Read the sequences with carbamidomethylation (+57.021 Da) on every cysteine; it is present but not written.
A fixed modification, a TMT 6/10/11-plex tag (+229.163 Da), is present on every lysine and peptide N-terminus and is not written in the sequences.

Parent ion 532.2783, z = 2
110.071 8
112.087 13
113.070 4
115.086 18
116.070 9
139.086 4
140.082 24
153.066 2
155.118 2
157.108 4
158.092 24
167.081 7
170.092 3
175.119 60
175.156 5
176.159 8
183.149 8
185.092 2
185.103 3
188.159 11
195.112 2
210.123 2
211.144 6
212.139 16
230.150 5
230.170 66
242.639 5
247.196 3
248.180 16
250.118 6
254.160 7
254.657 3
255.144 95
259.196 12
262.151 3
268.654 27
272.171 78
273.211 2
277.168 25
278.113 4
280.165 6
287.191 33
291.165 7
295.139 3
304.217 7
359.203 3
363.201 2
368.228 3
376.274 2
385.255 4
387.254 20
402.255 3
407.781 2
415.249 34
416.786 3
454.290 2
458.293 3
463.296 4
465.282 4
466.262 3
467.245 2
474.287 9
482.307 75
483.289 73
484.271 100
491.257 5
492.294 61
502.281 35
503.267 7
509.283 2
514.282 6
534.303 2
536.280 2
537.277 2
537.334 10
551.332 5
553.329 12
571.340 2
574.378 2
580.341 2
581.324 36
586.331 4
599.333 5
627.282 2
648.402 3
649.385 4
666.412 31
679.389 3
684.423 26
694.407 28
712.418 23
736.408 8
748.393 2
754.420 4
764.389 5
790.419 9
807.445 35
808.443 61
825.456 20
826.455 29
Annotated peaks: [(112.087, "imm R-NH3"), (157.108, "y1-H2O"), (158.092, "y1-NH3"), (175.119, "y1"), (183.149, "int(PL-CO)"), (211.144, "int(PL)"), (230.170, "whole tag"), (254.160, "y2-H2O"), (255.144, "y2-NH3"), (259.196, "a1"), (272.171, "y2"), (287.191, "b1"), (368.228, "y3-NH3"), (385.255, "y3"), (387.254, "a2"), (415.249, "b2"), (465.282, "y4-NH3"), (482.307, "y4"), (483.289, "precursor-H3PO4²⁺"), (484.271, "b3-H3PO4"), (551.332, "y5-H3PO4"), (581.324, "b4-H3PO4"), (679.389, "y6-H3PO4"), (694.407, "b5-H3PO4")]
Interpretation: GQS[Phospho]PLPR
Confidence in the match: 99%
Intensity explained: 53% | Protein match: U6 snRNA phosphodiesterase 1 (USB1, Q9BQ65) | Location: 34-40 | Species: Homo sapiens | Precursor neutral mass: 1062.542 Da

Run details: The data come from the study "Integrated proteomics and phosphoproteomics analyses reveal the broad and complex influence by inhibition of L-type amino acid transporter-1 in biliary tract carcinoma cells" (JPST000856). Species: Homo sapiens. Four biliary tract cancer cell lines were treated with the LAT1-specific inhibitor JPH203 to examine changes in protein expression and phosphorylation signalling. Treated and control samples of each cell line were labelled with tandem mass tags and analysed as whole proteome and as IMAC-enriched phosphoproteome, each labelled set split into several fractions. The sample: strain: KKU-100; material: biliary tract cancer cells; extract: IMAC phosphopeptide enrichment. Cleavage enzyme: trypsin. Measurements were performed with Q Exactive as the instrument.